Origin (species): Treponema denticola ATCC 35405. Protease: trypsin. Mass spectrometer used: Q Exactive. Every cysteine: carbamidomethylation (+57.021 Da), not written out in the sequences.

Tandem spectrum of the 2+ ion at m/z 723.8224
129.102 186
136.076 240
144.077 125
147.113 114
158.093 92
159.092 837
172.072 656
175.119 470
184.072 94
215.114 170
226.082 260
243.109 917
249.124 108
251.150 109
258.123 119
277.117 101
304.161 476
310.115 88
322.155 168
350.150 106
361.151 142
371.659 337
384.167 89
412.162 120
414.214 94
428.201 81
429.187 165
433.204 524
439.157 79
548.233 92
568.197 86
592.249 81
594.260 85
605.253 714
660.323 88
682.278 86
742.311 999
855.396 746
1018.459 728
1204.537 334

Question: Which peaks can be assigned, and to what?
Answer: 175.119 -> y1, 304.161 -> y2, 433.204 -> y3, 548.233 -> y4, 605.253 -> y5, 742.311 -> y6, 371.659 -> y6^2, 855.396 -> y7, 428.201 -> y7^2, 1018.459 -> y8, 1204.537 -> y9, 172.072 -> b2, 243.109 -> b3, 429.187 -> b4, 592.249 -> b5, 158.093 -> y1-17, 594.260 -> y9-17^2, 226.082 -> b3-17, 412.162 -> b4-17, 144.077 -> a2, 215.114 -> a3, 251.150 -> int LH, 258.123 -> int AW, 310.115 -> int HGD, 322.155 -> int WY-28, 350.150 -> int WY, 414.214 -> int YLH, 439.157 -> int HGDE, 136.076 -> Y immonium, 159.092 -> W immonium

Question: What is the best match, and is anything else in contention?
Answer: NGAWYLHGDEER (prob. 99%)

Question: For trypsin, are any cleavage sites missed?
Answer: None were missed.

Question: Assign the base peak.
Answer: m/z: 742.311 | Ion: y6 | Description: the last 6 residues (HGDEER), charge 1+